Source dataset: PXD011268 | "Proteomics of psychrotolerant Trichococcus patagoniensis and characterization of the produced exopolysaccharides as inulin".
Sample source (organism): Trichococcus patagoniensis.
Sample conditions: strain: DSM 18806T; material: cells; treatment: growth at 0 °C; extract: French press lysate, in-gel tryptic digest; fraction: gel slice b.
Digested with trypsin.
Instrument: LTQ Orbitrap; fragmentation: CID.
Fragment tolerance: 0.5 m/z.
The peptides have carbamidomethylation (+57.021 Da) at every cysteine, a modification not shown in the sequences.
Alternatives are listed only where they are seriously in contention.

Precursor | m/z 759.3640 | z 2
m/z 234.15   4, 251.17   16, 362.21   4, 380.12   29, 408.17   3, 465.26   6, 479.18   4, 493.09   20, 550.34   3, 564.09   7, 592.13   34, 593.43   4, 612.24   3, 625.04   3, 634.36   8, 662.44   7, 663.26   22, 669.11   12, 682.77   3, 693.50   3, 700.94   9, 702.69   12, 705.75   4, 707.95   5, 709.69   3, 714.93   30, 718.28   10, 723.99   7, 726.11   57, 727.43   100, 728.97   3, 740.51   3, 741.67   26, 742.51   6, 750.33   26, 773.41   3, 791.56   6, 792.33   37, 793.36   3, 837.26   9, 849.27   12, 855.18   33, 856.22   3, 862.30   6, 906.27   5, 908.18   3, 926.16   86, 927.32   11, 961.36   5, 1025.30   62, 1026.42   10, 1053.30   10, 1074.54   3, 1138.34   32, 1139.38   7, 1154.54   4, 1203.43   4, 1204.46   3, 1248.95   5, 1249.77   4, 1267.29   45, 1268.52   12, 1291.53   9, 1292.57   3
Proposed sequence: LHEIVAEGGM(ox)THHA [99%]
Formula: C64H100N20O21S
Explained intensity: 70%
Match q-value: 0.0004
Neutral mass: 1516.713 Da
Stretches of unproven order: none
Ions assigned: 612.24 [y5]; 669.11 [y6]; 726.11 [y7]; 855.18 [y8]; 926.16 [y9]; 1025.30 [y10]; 1138.34 [y11]; 1267.29 [y12]; 634.36 [y12++]; 702.69 [y13++]; 251.17 [b2]; 380.12 [b3]; 493.09 [b4]; 592.13 [b5]; 663.26 [b6]; 792.33 [b7]; 849.27 [b8]; 906.27 [b9]; 1053.30 [b10]; 1154.54 [b11]; 1291.53 [b12]; 714.93 [b13++]; 837.26 [y8-H2O]; 908.18 [y9-H2O]; 750.33 [p-H2O++]; 793.36 [b7 M+1]; 856.22 [y8 M+1]; 927.32 [y9 M+1]; 1026.42 [y10 M+1]; 1139.38 [y11 M+1]; 1292.57 [b12 M+1]